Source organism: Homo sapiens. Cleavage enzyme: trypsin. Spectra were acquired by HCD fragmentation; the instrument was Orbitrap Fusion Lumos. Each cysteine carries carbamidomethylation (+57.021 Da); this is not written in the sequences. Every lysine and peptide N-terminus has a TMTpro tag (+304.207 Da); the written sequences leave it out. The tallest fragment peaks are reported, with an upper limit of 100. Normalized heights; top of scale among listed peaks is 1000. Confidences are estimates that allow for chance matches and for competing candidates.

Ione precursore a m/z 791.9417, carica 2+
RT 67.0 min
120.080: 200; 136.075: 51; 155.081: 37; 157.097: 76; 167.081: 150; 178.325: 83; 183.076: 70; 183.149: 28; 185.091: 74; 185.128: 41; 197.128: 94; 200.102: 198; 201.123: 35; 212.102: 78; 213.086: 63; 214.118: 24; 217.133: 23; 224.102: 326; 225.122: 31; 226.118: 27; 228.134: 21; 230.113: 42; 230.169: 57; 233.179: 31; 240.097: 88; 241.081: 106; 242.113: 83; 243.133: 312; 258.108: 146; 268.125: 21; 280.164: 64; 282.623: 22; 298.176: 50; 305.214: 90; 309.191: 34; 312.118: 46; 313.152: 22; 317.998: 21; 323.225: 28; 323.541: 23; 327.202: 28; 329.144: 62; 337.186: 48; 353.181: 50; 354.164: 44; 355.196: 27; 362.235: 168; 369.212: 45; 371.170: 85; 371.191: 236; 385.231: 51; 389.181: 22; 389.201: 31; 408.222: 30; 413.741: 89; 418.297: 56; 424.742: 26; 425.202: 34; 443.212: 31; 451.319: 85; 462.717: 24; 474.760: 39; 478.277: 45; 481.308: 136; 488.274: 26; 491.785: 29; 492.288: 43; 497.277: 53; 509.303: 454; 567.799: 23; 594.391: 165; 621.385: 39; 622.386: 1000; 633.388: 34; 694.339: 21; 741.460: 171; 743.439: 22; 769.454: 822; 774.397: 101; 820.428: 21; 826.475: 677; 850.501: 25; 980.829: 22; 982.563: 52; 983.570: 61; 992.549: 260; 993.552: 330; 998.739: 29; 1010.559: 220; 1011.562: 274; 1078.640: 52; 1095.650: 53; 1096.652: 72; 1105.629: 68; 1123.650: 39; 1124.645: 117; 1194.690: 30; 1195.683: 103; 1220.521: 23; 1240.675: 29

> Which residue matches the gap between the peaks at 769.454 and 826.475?
The difference is 57.021, which corresponds to glycine (G), residue mass 57.021.

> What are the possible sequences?
GFLFGPSLAQEL
Assignment confidence: confident
Competing matches: nothing close

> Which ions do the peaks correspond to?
{"y3": 389.201, "b1": 362.235, "b2": 509.303, "b3": 622.386, "b4": 769.454, "b5": 826.475, "b7": 1010.559, "b8": 1123.650, "b9": 1194.690, "y2-H2O": 243.133, "y3-H2O": 371.191, "y4-NH3": 443.212, "b7-H2O": 992.549, "b8-H2O": 1105.629, "a2": 481.308, "a3": 594.391, "a4": 741.460, "a7": 982.563, "a8": 1095.650, "int GP": 155.081, "int PS-CO": 157.097, "int PS-H2O": 167.081, "int PS": 185.091, "int LA": 185.128, "int AQ": 200.102, "int SL": 201.123, "int GPS-H2O": 224.102, "int QE-CO": 230.113, "int QE-H2O": 240.097, "int GPS": 242.113, "int QE": 258.108, "int PSL-H2O": 280.164, "int PSL": 298.176, "int AQE": 329.144, "int GPSL": 355.196, "int PSLA": 369.212, "int FGPS": 389.181, "imm(F)": 120.080, "cleaved tag": 305.214, "a7 M+1": 983.570, "b7 M+1": 1011.562, "a8 M+1": 1096.652}

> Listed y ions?
y3.